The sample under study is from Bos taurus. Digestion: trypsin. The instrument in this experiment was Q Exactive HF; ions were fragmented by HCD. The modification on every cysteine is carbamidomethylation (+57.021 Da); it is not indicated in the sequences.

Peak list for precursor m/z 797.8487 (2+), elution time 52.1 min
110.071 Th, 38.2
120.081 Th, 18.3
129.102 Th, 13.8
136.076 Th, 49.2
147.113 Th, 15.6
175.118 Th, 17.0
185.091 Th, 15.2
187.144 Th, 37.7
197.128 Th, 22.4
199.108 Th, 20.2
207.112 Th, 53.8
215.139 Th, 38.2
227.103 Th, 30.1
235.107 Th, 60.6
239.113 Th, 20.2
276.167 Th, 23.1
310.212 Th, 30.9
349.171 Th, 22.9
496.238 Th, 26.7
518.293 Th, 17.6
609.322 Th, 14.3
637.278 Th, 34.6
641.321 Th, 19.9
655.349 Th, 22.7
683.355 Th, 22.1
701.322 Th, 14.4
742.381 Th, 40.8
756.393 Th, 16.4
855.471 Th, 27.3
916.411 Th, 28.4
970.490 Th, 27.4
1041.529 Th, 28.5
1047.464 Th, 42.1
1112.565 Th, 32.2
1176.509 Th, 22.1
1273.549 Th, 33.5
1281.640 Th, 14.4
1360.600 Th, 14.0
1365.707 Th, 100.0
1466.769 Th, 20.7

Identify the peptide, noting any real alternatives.
- YASPEMCFLFSDK	99%

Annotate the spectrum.
147.113  y1
349.171  y3
496.238  y4
609.322  y5
756.393  y6
916.411  y7
1047.464  y8
1176.509  y9
1273.549  y10
637.278  y10++
1360.600  y11
235.107  b2
129.102  y1-H2O
207.112  a2
120.081  imm F
136.076  imm Y